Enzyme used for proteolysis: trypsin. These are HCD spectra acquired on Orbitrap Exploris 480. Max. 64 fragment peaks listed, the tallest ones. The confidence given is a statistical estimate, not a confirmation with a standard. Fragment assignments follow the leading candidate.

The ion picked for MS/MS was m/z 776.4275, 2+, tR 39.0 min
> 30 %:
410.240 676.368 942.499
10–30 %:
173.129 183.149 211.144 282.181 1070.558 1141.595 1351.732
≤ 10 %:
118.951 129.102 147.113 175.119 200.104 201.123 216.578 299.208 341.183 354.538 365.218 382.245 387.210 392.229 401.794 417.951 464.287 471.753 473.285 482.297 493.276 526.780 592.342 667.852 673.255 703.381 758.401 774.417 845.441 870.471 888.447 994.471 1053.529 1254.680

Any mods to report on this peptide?
No reportable modification.

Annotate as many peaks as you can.
- y1, 175.119
- y4, 473.285
- y7, 774.417
- y8, 845.441
- y9, 942.499
- y9++, 471.753
- y10, 1070.558
- y11, 1141.595
- y12, 1254.680
- y13, 1351.732
- y13++, 676.368
- b2, 201.123
- b5, 482.297
- y10-NH3, 1053.529
- y10-H2O++, 526.780
- y13-NH3++, 667.852
- b5-H2O, 464.287
- b6-H2O, 592.342
- a2, 173.129
- internal-PL-CO, 183.149
- internal-AQ, 200.104
- internal-PL, 211.144
- internal-PLA, 282.181
- internal-PAAT, 341.183
- internal-PLAQ, 410.240

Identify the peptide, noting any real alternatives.
TVPLAQPAATEAVQR
Posterior probability: 0.99

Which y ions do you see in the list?
y1, y4, y7, y8, y9, y10, y11, y12 and y13.

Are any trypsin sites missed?
Missed sites: 0.

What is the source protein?
Mur ligase, middle domain protein (Pden_2407, A1B4Q1), residues 295 to 309.